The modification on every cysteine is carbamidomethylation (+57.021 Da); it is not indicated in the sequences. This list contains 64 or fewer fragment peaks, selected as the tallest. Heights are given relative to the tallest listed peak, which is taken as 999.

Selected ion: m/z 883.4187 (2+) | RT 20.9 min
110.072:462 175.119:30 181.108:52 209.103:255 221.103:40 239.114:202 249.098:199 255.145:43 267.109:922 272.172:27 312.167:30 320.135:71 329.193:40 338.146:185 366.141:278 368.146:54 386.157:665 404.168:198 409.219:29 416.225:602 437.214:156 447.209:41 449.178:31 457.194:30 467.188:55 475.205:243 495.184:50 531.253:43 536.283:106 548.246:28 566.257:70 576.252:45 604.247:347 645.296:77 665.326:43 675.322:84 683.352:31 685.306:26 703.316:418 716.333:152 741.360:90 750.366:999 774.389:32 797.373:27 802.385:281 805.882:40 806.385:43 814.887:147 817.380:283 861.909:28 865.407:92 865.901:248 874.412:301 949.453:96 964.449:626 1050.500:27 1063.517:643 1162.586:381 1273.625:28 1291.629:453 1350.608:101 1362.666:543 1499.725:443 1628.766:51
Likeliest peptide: HEHAEVVFTANDSGPR 99%
PTMs: none
Explained intensity: 91%
Bond coverage: 15 of 15
Taxon: Homo sapiens
Neutral mass: 1764.823 Da
Peak identities:
110.072	imm. H
175.119	y1
181.108	internal HA-CO
209.103	internal HA
239.114	a2
249.098	b2-H2O
255.145	y2-NH3
267.109	b2
272.172	y2
312.167	y3-NH3
320.135	internal EHA-H2O
329.193	y3
338.146	internal EHA
386.157	b3-H2O
404.168	b3
416.225	y4
437.214	internal HAEV
447.209	a4
457.194	b4-H2O
467.188	internal EHAE
475.205	b4
531.253	y5
576.252	a5
604.247	b5
645.296	y6
675.322	a6
685.306	b6-H2O
703.316	b6
716.333	y7
741.360	y14-H2O²⁺
750.366	y14²⁺
774.389	a7
802.385	b7
805.882	y15-H2O²⁺
806.385	y15-H2O²⁺ isotope
814.887	y15²⁺
817.380	y8
874.412	precursor-H2O²⁺
949.453	b8
964.449	y9
1050.500	b9
1063.517	y10
1162.586	y11
1273.625	y12-H2O
1291.629	y12
1350.608	b12
1362.666	y13
1499.725	y14
1628.766	y15

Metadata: Source organism: Homo sapiens. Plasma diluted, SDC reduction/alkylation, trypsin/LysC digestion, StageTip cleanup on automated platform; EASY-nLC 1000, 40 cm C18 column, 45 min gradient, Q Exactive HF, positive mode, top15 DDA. Sample details: material: blood plasma. Ions fragmented via HCD.